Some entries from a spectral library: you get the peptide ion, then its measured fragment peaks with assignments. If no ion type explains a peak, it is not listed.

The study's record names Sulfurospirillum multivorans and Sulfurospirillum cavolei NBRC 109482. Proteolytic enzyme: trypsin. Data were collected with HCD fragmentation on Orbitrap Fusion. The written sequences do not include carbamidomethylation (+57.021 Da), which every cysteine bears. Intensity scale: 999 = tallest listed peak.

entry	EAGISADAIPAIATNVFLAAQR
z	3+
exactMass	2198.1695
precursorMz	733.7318
Peak m/z	int	Ion
141.102	60	int PA-CO
169.097	222	int PA
173.092	60	a(2)
175.119	90	y(1)
183.077	72	b(2)-H2O
201.087	43	b(2)
201.123	55	int IS
216.098	80	int TN
258.109	200	b(3)
274.103	60	int SAD
282.181	151	int AIP
303.178	69	y(2)
343.198	139	a(4)
345.141	177	int SADA
353.182	114	b(4)-H2O
353.218	111	int AIPA
371.193	87	b(4)
374.215	195	y(3)
430.230	60	a(5)
440.215	132	b(5)-H2O
445.252	327	y(4)
458.225	113	b(5)
558.337	302	y(5)
568.310	61	int PAIATN
626.279	69	b(7)-H2O
644.289	43	b(7)
677.387	85	y(13)-H2O(2+)
677.885	87	y(13)-NH3(2+)
686.392	97	y(13)(2+)
697.317	163	b(8)-H2O
705.406	999	y(6)
715.327	196	b(8)
800.418	45	a(9)
804.474	251	y(7)
810.401	110	b(9)-H2O
828.412	248	b(9)
918.518	290	y(8)
996.502	156	b(11)
1002.539	44	y(9)-NH3
1019.565	309	y(9)
1072.593	50	y(10)-H2O
1073.578	66	y(10)-NH3
1090.602	264	y(10)
1203.687	59	y(11)
1353.767	64	y(13)-H2O
1354.760	81	y(13)-NH3
1371.777	182	y(13)
Confidence: very strong

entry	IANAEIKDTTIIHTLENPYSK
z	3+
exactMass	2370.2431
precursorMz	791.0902
Peak m/z	int	Ion
110.071	718	imm(H)
129.102	857	y(1)-H2O
130.086	215	y(1)-NH3
136.076	178	imm(Y)
147.113	400	y(1)
157.134	429	a(2)
185.129	426	b(2)
186.087	246	int AN
216.134	145	y(2)-H2O
227.175	161	int II
234.145	580	y(2)
299.171	402	b(3)
315.130	225	int NAE
370.209	204	b(4)
386.167	145	int ANAE
428.214	144	int NAEI
482.225	151	b(5)-NH3
494.261	550	y(4)
499.252	381	b(5)
535.767	284	y(9)-H2O(2+)
536.270	285	y(9)-H2O(2+) 13C
544.773	589	y(9)(2+)
608.305	291	y(5)
612.336	164	b(6)
710.895	199	b(13)(2+)
729.716	260	y(19)(3+)
737.348	300	y(6)
753.394	252	y(20)(3+)
753.729	472	y(20)(3+) 13C
761.418	181	b(14)(2+)
785.086	321	prec-H2O(3+)
785.421	616	prec-NH3(3+)
816.420	152	y(14)(2+)
850.432	469	y(7)
880.466	391	y(15)(2+)
937.009	290	y(16)(2+)
939.504	545	b(17)(2+)
951.479	999	y(8)
1001.533	171	y(17)(2+)
1002.031	243	y(17)(2+) 13C
1039.543	146	b(10)-H2O
1057.555	217	b(10)
1088.538	769	y(9)
1094.070	193	y(19)(2+)
1152.627	149	b(11)-H2O
1170.638	262	b(11)
1201.622	220	y(10)
1283.725	188	b(12)
Confidence: very strong

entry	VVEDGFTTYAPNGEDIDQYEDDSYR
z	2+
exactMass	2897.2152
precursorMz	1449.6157
Peak m/z	int	Ion
120.081	212	imm(F)
136.076	261	imm(Y)
175.119	537	y(1)
199.144	194	b(2)
320.124	283	int DGF
403.161	222	int QYE-H2O
421.170	194	int QYE
425.215	661	y(3)
520.240	302	int IDQY
540.242	689	y(4)
619.310	343	a(6)
647.302	191	b(6)
655.269	375	y(5)
730.342	215	b(7)-H2O
748.353	194	b(7)
784.309	400	y(6)
831.390	314	b(8)-H2O
947.376	400	y(7)
1065.482	204	b(10)-H2O
1075.433	306	y(8)
1083.498	231	b(10)
1190.461	469	y(9)
1303.541	210	y(10)
1815.731	999	y(15)
1886.769	396	y(16)
Confidence: very strong